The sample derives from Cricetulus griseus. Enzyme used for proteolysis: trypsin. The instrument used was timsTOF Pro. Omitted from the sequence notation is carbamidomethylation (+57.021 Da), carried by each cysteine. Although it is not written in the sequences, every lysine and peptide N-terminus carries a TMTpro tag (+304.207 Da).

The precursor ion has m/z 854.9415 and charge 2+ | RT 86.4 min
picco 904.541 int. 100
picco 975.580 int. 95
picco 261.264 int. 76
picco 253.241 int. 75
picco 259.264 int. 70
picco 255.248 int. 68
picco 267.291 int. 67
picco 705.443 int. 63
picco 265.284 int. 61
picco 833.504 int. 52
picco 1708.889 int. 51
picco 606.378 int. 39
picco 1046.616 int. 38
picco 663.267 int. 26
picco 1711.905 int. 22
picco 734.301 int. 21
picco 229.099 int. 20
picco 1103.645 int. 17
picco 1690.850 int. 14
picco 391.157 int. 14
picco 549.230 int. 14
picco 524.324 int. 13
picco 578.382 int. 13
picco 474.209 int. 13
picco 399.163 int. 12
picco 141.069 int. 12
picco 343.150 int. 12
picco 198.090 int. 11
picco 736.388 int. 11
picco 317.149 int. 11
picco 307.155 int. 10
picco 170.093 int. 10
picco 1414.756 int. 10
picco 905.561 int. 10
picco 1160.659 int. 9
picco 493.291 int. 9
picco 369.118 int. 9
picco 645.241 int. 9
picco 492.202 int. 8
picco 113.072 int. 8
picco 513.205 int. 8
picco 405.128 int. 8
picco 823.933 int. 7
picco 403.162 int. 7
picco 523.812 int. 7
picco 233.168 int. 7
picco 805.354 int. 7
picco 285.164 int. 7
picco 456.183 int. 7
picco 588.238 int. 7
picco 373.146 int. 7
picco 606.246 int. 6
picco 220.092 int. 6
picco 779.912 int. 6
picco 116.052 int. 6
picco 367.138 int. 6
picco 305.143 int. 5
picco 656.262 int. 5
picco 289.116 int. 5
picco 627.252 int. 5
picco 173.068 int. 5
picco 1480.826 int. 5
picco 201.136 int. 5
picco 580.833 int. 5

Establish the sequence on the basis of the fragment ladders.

Precursor m/z 854.9415, charge 2+, neutral mass 1707.868 Da.

Stepping through the y ions from the C-terminus, beginning from water plus a proton (19.018):
y2 220.092: +201.074 = a gap that could be N + S
y 391.157: +171.065 = a gap that could be G + N
y 492.202: +101.045 = T
y 549.230: +57.028 = G
y 606.246: +57.016 = G
y 663.267: +57.021 = G
y 734.301: +71.034 = A
Delta (MH+ - last y): 974.57 = a gap, not read here

b series, read from the N-terminus, starting from a proton (1.007):
b2 493.291: +492.284 = a gap that could be G + M, or S + T, after taking off the terminal +304.21
b3 606.378: +113.087 = L/I
b4 705.443: +99.065 = V
b5 833.504: +128.061 = Q
b6 904.541: +71.037 = A
b7 975.580: +71.039 = A
b8 1046.616: +71.036 = A
b9 1103.645: +57.029 = G
b10 1160.659: +57.014 = G

Sequence with mass gaps: (492.284 Da)LVQAAAGGGT(171.065 Da)(201.074 Da). I and L are not distinguished.

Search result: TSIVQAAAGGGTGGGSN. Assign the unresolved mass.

492.284 = (tmtpro)-TS (calculated 492.287)
171.065 = GGG (calculated 171.064)
201.074 = SN (calculated 201.075)
The peptide's calculated mass is 1707.871 Da.

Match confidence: confident, 99%
Peak assignments: 220.092 y2, 391.157 y5, 492.202 y6, 549.230 y7, 606.246 y8, 663.267 y9, 734.301 y10, 493.291 b2, 606.378 b3, 705.443 b4, 833.504 b5, 904.541 b6, 975.580 b7, 1046.616 b8, 1103.645 b9, 1160.659 b10, 373.146 y5-H2O, 588.238 y8-H2O, 1414.756 b14-H2O, 578.382 a3